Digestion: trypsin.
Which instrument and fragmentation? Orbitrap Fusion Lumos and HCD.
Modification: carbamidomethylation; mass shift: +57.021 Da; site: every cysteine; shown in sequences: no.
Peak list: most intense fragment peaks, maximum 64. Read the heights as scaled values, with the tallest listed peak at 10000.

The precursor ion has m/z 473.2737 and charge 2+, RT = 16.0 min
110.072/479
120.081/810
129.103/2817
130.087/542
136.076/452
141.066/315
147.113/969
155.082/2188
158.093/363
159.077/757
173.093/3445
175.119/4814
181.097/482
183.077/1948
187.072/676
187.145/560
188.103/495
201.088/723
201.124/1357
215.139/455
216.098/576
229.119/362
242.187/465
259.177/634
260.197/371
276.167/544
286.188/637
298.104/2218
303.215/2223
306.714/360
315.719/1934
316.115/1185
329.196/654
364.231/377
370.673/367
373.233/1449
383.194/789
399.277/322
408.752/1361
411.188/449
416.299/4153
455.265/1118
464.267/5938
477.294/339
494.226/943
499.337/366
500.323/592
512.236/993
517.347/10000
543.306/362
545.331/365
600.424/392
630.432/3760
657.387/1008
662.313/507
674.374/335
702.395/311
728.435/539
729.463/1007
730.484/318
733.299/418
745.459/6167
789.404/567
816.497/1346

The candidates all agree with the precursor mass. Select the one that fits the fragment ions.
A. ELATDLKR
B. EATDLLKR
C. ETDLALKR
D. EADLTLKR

D: EADLTLKR. Compare the matched b and y ions: 5 for A, 8 for B, 6 for C and 13 for D.

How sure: 0.99
Fragment ions: 158.093: y1-17 | 159.077: int(AD-28) | 173.093: a2 | 175.119: y1 | 183.077: b2-18 | 187.072: int(AD) | 187.145: int(LT-28) | 201.088: b2 | 201.124: int(DL-28) | 215.139: int(LT) | 229.119: int(DL) | 242.187: int(LK) | 259.177: y4^2 | 286.188: y2-17 | 298.104: b3-18 | 303.215: y2 | 306.714: y5-18^2 | 315.719: y5^2 | 316.115: b3 | 364.231: y6-18^2 | 373.233: y6^2 | 399.277: y3-17 | 408.752: y7^2 | 411.188: b4-18 | 416.299: y3 | 464.267: precursor-18^2 | 499.337: y4-18 | 500.323: y4-17 | 512.236: b5-18 | 517.347: y4 | 630.432: y5 | 728.435: y6-17 | 745.459: y6 | 816.497: y7